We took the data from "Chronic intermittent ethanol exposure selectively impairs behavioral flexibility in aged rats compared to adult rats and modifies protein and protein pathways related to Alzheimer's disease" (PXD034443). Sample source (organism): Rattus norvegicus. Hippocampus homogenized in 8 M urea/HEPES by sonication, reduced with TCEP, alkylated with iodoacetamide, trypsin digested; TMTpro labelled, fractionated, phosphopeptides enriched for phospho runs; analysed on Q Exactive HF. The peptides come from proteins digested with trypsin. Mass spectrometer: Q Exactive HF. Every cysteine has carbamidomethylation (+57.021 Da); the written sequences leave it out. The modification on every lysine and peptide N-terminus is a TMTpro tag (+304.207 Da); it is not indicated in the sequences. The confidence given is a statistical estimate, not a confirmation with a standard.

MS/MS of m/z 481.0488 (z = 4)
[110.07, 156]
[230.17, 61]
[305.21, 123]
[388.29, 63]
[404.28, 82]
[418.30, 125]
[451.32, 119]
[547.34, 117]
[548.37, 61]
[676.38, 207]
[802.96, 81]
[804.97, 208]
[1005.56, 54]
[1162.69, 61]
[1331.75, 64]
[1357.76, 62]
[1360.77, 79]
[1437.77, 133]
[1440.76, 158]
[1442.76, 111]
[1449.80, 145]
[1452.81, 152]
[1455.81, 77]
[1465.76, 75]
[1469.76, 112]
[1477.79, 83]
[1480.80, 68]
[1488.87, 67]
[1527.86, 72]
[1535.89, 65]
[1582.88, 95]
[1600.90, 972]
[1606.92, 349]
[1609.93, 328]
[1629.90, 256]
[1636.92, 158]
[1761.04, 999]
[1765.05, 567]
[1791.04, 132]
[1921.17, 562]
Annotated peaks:
| m/z | ion |
|---|---|
| 451.32 | y1 |
| 548.37 | y2 |
| 404.28 | b1 |
| 1921.17 | precursor |
| 305.21 | intact tag |
ID: VIIECKPK and a sodium ion in place of a proton (+21.982 Da), position not fixed by the fragments, probability 0.40